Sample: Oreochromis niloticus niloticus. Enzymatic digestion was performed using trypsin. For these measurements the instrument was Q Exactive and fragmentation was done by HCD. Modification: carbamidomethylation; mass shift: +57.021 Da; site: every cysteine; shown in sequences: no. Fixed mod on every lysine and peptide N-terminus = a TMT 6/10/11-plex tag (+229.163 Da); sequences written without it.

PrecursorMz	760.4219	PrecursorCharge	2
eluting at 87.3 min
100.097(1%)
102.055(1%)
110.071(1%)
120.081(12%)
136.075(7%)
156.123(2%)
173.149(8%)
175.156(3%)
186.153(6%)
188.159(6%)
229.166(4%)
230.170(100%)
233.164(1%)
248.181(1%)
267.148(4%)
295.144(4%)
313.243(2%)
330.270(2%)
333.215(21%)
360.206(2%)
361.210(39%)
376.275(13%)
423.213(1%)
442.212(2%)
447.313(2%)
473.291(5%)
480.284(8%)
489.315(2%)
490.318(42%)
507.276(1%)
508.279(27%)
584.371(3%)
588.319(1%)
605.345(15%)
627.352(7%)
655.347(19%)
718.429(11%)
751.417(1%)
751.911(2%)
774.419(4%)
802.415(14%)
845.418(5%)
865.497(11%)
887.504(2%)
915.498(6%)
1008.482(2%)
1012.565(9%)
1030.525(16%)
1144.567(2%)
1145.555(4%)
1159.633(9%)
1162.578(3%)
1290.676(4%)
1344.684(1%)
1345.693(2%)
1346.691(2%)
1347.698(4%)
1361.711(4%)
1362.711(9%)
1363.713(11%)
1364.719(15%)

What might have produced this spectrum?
{"MFFFLDNK": 0.99}

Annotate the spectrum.
120.081 (F immonium), 230.170 (intact tag), 267.148 (FF-CO internal), 295.144 (FF internal), 333.215 (a1), 361.210 (b1), 376.275 (y1), 442.212 (FFF internal), 473.291 (y2-NH3), 480.284 (a2), 490.318 (y2), 508.279 (b2), 588.319 (y3-NH3), 605.345 (y3), 627.352 (a3), 655.347 (b3), 718.429 (y4), 751.417 (precursor-H2O 2+), 751.911 (precursor-NH3 2+), 774.419 (a4), 802.415 (b4), 865.497 (y5), 887.504 (a5), 915.498 (b5), 1012.565 (y6), 1030.525 (b6), 1144.567 (b7), 1159.633 (y7)

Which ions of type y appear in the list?
y1, y2, y3, y4, y5, y6 and y7.

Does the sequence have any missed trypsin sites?
Missed cleavages: none.

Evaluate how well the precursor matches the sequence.
Calculated m/z 760.4228 implies an error of -1.2 ppm.

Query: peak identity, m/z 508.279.
The peak at m/z 508.279 is assigned to b2, which represents the first 2 residues (MF), charge 1+.